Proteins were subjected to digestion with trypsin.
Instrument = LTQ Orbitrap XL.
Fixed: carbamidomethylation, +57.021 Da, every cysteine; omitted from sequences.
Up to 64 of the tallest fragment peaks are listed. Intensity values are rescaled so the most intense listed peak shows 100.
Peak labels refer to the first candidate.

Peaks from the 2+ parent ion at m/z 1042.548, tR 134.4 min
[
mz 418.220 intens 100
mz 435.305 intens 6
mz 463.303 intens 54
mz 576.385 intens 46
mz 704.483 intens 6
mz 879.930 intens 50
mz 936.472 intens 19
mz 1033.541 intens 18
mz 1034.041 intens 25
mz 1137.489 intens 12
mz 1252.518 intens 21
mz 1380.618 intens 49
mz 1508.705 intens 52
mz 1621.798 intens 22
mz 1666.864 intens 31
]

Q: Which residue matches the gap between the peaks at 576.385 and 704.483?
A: The observed gap, 128.098, agrees with the residue mass of lysine (K), 128.095.

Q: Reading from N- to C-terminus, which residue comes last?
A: It is arginine (R).

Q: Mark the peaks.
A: 418.220 y3 +GWR | 1137.489 y9 | 1252.518 y10 +D | 1380.618 y11 +K | 1508.705 y12 +K | 1621.798 y13 +L | 879.930 y14^2+ +H | 936.472 y15^2+ +L | 463.303 b4 | 576.385 b5 +L | 704.483 b6 +K | 1666.864 b14 | 435.305 a4 | 1033.541 p-H2O^2+ | 1034.041 p-NH3^2+

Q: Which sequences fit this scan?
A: IVLHLKKDEQEFADGWR
Certainty: almost certain, 99%

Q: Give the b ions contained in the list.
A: b4, b5, b6 and b14.